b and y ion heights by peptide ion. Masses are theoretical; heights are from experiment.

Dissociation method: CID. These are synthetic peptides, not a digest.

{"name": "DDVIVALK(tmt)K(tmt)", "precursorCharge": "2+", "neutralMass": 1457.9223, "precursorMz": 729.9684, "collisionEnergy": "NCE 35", "ms2": [[614.941, 999, "y7^2"], [672.455, 819, "y8^2"], [917.655, 529, "y4"], [1016.723, 320, "y5"], [508.865, 310, "y5^2"], [846.618, 270, "y3"], [376.276, 260, "y1"], [459.331, 260, "y4^2"], [565.407, 250, "y6^2"], [330.130, 200, "b3"], [1083.661, 180, "b8"], [443.214, 110, "b4"], [542.282, 70, "b5"], [613.319, 50, "b6"], [1129.807, 40, "y6"], [733.534, 30, "y2"], [231.061, 20, "b2"], [1228.876, 10, "y7"]]}

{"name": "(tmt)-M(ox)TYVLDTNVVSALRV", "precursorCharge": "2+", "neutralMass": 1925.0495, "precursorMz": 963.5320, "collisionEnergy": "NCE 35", "ms2": [[904.993, 999, "b14^2"], [1186.679, 320, "y11"], [775.433, 260, "y14^2"], [1073.595, 220, "y10"], [1285.747, 190, "y12"], [740.385, 160, "b4"], [641.317, 150, "b3"], [1448.811, 130, "y13"], [853.469, 120, "b5"], [1549.858, 120, "y14"], [545.341, 110, "y5"], [644.409, 100, "y6"], [377.206, 90, "b1"], [743.477, 80, "y7"], [857.520, 80, "y8"], [478.253, 60, "b2"], [968.496, 60, "b6"], [1183.587, 50, "b8"], [1381.724, 50, "b10"], [458.309, 40, "y4"], [1282.655, 40, "b9"], [387.271, 30, "y3"], [479.788, 20, "y9^2"], [958.568, 20, "y9"], [537.301, 10, "y10^2"], [643.377, 10, "y12^2"], [1069.544, 10, "b7"]]}

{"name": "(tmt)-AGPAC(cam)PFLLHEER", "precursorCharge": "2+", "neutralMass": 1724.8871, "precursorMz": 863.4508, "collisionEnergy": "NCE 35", "ms2": [[1040.552, 999, "y8"], [1043.555, 730, "b8"], [1156.639, 730, "b9"], [686.349, 653, "b5"], [1425.694, 615, "y12"], [776.395, 577, "b12^2"], [1551.783, 461, "b12"], [1368.673, 423, "y11"], [683.347, 384, "y5"], [1422.740, 384, "b11"], [1200.583, 346, "y9"], [304.162, 307, "y2"], [570.263, 307, "y4"], [711.874, 307, "b11^2"], [930.471, 307, "b7"], [455.282, 269, "b3"], [301.207, 230, "b1"], [358.229, 230, "b2"], [796.431, 230, "y6"], [526.319, 192, "b4"], [1293.698, 192, "b10"], [647.352, 154, "b10^2"], [684.840, 154, "y11^2"], [713.351, 154, "y12^2"], [783.402, 154, "b6"], [433.204, 77, "y3"], [636.314, 77, "y10^2"], [943.500, 77, "y7"], [600.795, 38, "y9^2"], [1271.620, 38, "y10"]]}

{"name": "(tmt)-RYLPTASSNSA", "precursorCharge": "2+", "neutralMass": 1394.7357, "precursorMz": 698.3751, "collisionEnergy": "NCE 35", "ms2": [[610.335, 999, "b9^2"], [662.419, 819, "b3"], [653.851, 629, "b10^2"], [734.332, 270, "y8"], [549.335, 230, "b2"], [553.314, 200, "b8^2"], [931.556, 160, "b6"], [466.282, 110, "b6^2"], [509.798, 110, "b7^2"], [637.279, 110, "y7"], [1018.588, 110, "b7"], [860.519, 80, "b5"], [1105.620, 80, "b8"], [1219.663, 70, "b9"], [386.271, 60, "b1"], [430.763, 60, "b5^2"], [465.194, 50, "y5"], [536.231, 50, "y6"], [847.416, 30, "y9"], [378.162, 20, "y4"], [759.471, 20, "b4"], [1010.479, 20, "y10"], [291.130, 10, "y3"]]}

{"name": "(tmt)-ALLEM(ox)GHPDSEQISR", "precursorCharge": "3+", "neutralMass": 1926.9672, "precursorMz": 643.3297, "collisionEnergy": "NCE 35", "ms2": [[931.448, 999, "y8"], [656.418, 207, "b4"], [719.368, 172, "y6"], [860.475, 172, "b6"], [605.310, 138, "b9^2"], [803.453, 103, "b5"], [834.395, 103, "y7"], [527.375, 69, "b3"], [534.757, 69, "y9^2"], [997.534, 69, "b7"], [632.336, 34, "y5"], [713.348, 34, "b11^2"], [777.377, 34, "b12^2"], [877.435, 34, "b14^2"]]}

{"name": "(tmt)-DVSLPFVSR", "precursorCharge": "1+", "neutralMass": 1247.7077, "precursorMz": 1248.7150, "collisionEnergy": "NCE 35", "ms2": [[904.525, 999, "y8"], [644.382, 100, "b4"], [987.571, 80, "b7"], [1074.603, 70, "b8"], [531.298, 50, "b3"], [888.503, 50, "b6"], [605.341, 40, "y5"], [444.266, 20, "b2"], [718.425, 20, "y6"], [805.457, 20, "y7"]]}

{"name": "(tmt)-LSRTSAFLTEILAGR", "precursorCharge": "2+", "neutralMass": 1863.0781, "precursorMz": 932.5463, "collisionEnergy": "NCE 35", "ms2": [[724.919, 999, "b11^2"], [668.377, 849, "b10^2"], [781.461, 649, "b12^2"], [529.346, 619, "y5"], [1335.747, 619, "b10"], [1278.705, 599, "y12"], [816.980, 529, "b13^2"], [845.504, 509, "b6"], [1689.974, 360, "b14"], [586.387, 280, "b3"], [603.856, 270, "b9^2"], [1177.658, 240, "y11"], [872.520, 230, "y8"], [1448.831, 220, "b11"], [761.423, 180, "y14^2"], [343.254, 150, "b1"], [759.436, 150, "y7"], [1561.915, 150, "b12"], [1105.657, 140, "b8"], [1019.588, 130, "y9"], [1521.838, 130, "y14"], [416.262, 110, "y4"], [717.907, 110, "y13^2"], [992.573, 110, "b7"], [1206.704, 90, "b9"], [1090.625, 80, "y10"], [496.790, 70, "b7^2"], [1632.952, 70, "b13"], [639.856, 60, "y12^2"], [658.388, 60, "y6"], [774.467, 60, "b5"], [553.332, 50, "b8^2"], [589.332, 40, "y11^2"], [687.435, 40, "b4"], [303.178, 30, "y3"], [430.286, 30, "b2"], [1434.806, 20, "y13"], [510.298, 10, "y9^2"]]}

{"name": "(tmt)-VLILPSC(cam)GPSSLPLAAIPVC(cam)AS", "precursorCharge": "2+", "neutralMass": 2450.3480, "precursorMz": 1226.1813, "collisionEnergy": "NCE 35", "ms2": [[1919.124, 999, "b17"], [1453.829, 720, "b12"], [533.239, 697, "y5"], [998.534, 674, "y10"], [668.491, 325, "b4"], [1806.040, 279, "b16"], [646.323, 256, "y6"], [555.407, 186, "b3"], [1783.872, 163, "y18"], [1735.003, 139, "b15"], [1663.965, 93, "b14"], [717.360, 70, "y7"], [852.576, 70, "b6"], [1111.618, 70, "y11"], [1340.745, 70, "b11"], [1896.956, 70, "y19"], [442.323, 46, "b2"], [788.397, 46, "y8"], [1012.606, 46, "b7"], [1069.628, 23, "b8"], [1253.713, 23, "b10"], [1439.756, 23, "y15"]]}

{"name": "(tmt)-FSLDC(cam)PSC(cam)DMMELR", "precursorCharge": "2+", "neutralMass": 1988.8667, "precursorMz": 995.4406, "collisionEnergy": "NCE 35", "ms2": [[692.382, 999, "b4"], [1298.500, 799, "y10"], [679.327, 460, "y5"], [1311.555, 320, "b9"], [852.412, 260, "b5"], [1138.469, 200, "y9"], [548.286, 170, "y4"], [949.465, 130, "b6"], [464.271, 110, "b2"], [1702.678, 110, "b12"], [377.239, 100, "b1"], [954.384, 100, "y7"], [1613.643, 100, "y13"], [577.355, 90, "b3"], [1413.527, 90, "y11"], [1815.762, 70, "b13"], [1041.416, 60, "y8"], [1526.611, 50, "y12"], [288.203, 40, "y2"], [1442.595, 40, "b10"], [1573.636, 40, "b11"], [794.354, 30, "y6"], [1036.497, 30, "b7"], [1196.528, 30, "b8"], [707.267, 10, "y11^2"], [763.809, 10, "y12^2"], [807.325, 10, "y13^2"]]}

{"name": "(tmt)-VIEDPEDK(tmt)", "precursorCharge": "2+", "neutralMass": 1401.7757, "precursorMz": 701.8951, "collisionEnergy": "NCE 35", "ms2": [[686.392, 999, "b4"], [717.398, 999, "y4"], [376.276, 320, "y1"], [1027.515, 240, "b7"], [571.365, 120, "b3"], [329.239, 110, "b1"], [1074.552, 110, "y7"], [491.303, 80, "y2"], [832.425, 80, "y5"], [442.323, 70, "b2"], [961.468, 60, "y6"], [912.488, 50, "b6"], [359.203, 10, "y4^2"]]}